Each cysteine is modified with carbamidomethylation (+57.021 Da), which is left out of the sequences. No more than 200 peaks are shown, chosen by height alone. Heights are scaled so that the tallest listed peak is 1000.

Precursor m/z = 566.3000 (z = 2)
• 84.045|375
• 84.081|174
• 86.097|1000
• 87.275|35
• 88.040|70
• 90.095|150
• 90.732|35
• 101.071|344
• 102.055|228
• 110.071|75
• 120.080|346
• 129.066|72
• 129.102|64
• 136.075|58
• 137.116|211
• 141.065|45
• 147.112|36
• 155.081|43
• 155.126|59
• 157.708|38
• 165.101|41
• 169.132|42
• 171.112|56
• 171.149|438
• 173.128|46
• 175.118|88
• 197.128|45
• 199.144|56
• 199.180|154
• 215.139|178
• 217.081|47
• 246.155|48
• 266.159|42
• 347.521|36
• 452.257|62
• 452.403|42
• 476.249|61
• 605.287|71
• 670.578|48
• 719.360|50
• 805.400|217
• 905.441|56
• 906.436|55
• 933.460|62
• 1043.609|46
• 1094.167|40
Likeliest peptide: VVQSLEQ(deam)TAR
Posterior probability: 90%
Mods: deamidation on Q7; Calculated monoisotopic mass: 1130.5932 Da; Precursor error: -6.8 ppm; Species: Homo sapiens; Neutral mass: 1130.585 Da; Residues the ladder does not order: S4-L5, Q7-T8
Annotated peaks: 84.045 = immonium E-H2O, 86.097 = immonium L/I, 101.071 = immonium Q, 102.055 = immonium E, 171.149 = a2, 175.118 = y1, 199.144 = b2, 246.155 = y2, 476.249 = y4, 605.287 = y5, 805.400 = y7, 933.460 = y8

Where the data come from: Sample origin: Homo sapiens. Sample details: method: SILAC spike-in standard, Q Exactive LC-MS/MS. The enzyme used for digestion was trypsin. Peptide fragmentation: HCD.